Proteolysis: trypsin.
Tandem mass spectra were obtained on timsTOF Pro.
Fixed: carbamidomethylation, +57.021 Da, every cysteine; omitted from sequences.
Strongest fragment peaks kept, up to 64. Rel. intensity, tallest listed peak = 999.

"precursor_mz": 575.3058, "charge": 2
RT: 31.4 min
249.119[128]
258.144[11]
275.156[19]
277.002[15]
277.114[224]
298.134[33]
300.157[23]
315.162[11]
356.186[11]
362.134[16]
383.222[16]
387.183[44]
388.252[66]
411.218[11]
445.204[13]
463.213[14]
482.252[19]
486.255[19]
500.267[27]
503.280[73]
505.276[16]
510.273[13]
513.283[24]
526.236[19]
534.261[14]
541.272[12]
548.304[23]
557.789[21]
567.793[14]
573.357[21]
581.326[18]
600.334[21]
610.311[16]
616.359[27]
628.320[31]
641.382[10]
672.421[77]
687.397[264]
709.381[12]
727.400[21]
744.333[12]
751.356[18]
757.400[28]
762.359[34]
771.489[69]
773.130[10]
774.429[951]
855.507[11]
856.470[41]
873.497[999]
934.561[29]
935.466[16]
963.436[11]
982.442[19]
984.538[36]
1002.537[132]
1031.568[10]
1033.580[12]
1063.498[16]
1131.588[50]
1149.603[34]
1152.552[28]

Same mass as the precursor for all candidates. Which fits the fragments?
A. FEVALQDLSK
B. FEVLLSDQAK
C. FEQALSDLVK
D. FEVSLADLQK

Answer: D
How many b and y ions does each candidate match? 4 for A, 4 for B, 3 for C and 9 for D.

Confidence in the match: 0.98
Labelled peaks: 249.119: a2; 258.144: y2-NH3; 277.114: b2; 387.183: int. SLAD; 388.252: y3; 445.204: b4-H2O; 463.213: b4; 486.255: y4-NH3; 503.280: y4; 687.397: y6; 757.400: y7-NH3; 762.359: b7; 774.429: y7; 856.470: y8-NH3; 873.497: y8; 1002.537: y9; 1149.603: precursor